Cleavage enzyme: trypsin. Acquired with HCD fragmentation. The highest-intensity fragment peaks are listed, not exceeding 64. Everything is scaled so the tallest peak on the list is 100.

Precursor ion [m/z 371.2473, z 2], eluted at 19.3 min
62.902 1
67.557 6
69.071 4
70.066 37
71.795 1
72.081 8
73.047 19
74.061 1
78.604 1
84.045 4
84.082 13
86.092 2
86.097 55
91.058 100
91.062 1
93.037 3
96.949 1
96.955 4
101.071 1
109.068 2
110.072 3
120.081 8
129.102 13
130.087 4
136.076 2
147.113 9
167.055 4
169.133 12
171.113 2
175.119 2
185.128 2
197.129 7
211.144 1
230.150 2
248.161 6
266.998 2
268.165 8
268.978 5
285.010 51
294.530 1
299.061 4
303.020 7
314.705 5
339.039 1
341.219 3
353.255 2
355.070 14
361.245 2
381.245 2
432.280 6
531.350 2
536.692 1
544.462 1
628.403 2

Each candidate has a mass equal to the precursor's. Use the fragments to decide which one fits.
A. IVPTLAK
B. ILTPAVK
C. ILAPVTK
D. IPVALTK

Option D. Matching the b and y ions to the spectrum gives 4 for A, 3 for B, 4 for C and 9 for D.

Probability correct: 0.99
Fragment assignments: {"70.07": "immonium P", "72.08": "immonium V", "74.06": "immonium T", "84.08": "immonium K-NH3", "86.10": "immonium L/I", "129.10": "y(1)-H2O", "130.09": "y(1)-NH3", "147.11": "y(1)", "211.14": "b(2)", "230.15": "y(2)-H2O", "248.16": "y(2)", "268.17": "int PVA", "314.71": "y(6)^2+", "353.26": "a(4)", "361.25": "y(3)", "381.25": "b(4)", "432.28": "y(4)", "531.35": "y(5)", "628.40": "y(6)"}